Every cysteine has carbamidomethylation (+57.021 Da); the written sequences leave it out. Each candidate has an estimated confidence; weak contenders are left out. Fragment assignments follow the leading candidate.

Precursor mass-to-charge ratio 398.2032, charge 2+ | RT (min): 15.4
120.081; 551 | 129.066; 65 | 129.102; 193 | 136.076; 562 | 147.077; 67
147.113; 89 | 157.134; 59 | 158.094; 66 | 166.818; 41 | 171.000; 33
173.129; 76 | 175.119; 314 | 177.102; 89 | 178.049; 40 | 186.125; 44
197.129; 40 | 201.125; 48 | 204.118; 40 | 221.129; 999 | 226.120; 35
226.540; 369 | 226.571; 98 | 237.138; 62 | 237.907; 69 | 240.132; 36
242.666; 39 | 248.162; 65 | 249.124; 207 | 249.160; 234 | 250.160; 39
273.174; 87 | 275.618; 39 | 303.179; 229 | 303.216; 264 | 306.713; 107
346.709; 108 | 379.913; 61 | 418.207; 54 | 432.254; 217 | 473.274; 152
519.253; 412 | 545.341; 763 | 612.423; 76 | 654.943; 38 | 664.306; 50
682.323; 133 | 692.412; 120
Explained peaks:
136.076 → imm. Y
158.094 → y1-NH3
175.119 → y1
249.160 → a2
303.179 → y3
418.207 → y4
519.253 → y5
664.306 → y6-H2O
682.323 → y6
Peptide: LYTDAGR
Match confidence: almost certain, 98%
Next best: -
Calculated mass: 794.3923 Da
Mass error: -0.5 ppm
Explained intensity: 27%
Cleavages seen: 5 of 6
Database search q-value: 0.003
Observed mass: 794.392 Da
Residues whose order the peaks leave open: A5-G6

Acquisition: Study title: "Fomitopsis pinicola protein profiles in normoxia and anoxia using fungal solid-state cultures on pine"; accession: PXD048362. The material is from Fomitopsis pinicola. Proteins were digested with trypsin. Instrument for these spectra: Orbitrap Exploris 480.